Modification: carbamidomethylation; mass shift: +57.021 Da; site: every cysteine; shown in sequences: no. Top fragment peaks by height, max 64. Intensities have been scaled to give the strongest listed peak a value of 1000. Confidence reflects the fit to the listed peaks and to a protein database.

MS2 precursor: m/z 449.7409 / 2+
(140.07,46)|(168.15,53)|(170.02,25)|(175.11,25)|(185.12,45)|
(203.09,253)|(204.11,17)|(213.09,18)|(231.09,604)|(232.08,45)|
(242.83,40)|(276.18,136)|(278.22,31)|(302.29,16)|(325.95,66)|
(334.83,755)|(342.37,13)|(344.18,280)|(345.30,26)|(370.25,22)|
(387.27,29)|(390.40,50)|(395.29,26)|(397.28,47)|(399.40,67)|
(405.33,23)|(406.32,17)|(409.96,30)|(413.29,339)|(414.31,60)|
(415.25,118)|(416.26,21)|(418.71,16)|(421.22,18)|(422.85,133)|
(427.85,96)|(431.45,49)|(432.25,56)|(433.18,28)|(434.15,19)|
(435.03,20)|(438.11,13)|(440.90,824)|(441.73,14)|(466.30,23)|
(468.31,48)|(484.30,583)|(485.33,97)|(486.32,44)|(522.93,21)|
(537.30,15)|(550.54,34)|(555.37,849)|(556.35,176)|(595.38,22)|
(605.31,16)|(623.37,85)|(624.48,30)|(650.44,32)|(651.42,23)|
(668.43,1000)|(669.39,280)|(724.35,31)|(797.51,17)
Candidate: TELAAHTR (99%)
Molecular formula: C37H63N13O13 | Theoretical neutral mass: 897.4668 Da | Source protein: Bacterioferritin BfrA (bfr, P9WPQ9) | Taxon: Mycobacterium tuberculosis | Precursor neutral mass: 897.467 Da
Peak labels:
(140.07,46) ?|(168.15,53) ?|(170.02,25) ?|(175.11,25) y1|(185.12,45) ?|
(203.09,253) a2|(204.11,17) ?|(213.09,18) b2-H2O|(231.09,604) b2|(232.08,45) ?|
(242.83,40) ?|(276.18,136) y2|(278.22,31) y5 2+|(302.29,16) ?|(325.95,66) ?|
(334.83,755) y6 2+|(342.37,13) ?|(344.18,280) b3|(345.30,26) ?|(370.25,22) ?|
(387.27,29) a4|(390.40,50) ?|(395.29,26) y3-H2O|(397.28,47) b4-H2O|(399.40,67) y7 2+|
(405.33,23) ?|(406.32,17) ?|(409.96,30) ?|(413.29,339) y3|(414.31,60) y3 M+1|
(415.25,118) b4|(416.26,21) b4 M+1|(418.71,16) ?|(421.22,18) ?|(422.85,133) ?|
(427.85,96) ?|(431.45,49) ?|(432.25,56) ?|(433.18,28) ?|(434.15,19) ?|
(435.03,20) ?|(438.11,13) ?|(440.90,824) parent-H2O 2+|(441.73,14) ?|(466.30,23) y4-H2O|
(468.31,48) b5-H2O|(484.30,583) y4|(485.33,97) y4 M+1|(486.32,44) b5|(522.93,21) ?|
(537.30,15) ?|(550.54,34) ?|(555.37,849) y5|(556.35,176) y5 M+1|(595.38,22) a6|
(605.31,16) b6-H2O|(623.37,85) b6|(624.48,30) b6 M+1|(650.44,32) y6-H2O|(651.42,23) ?|
(668.43,1000) y6|(669.39,280) y6 M+1|(724.35,31) b7|(797.51,17) ?

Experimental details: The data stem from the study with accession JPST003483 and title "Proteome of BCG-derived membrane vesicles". The sample derives from Mycobacterium tuberculosis variant bovis BCG. Digestion was done with trypsin. Tandem mass spectra were obtained on LTQ Orbitrap Velos Pro. Fragment m/z values are accurate only to about 0.5.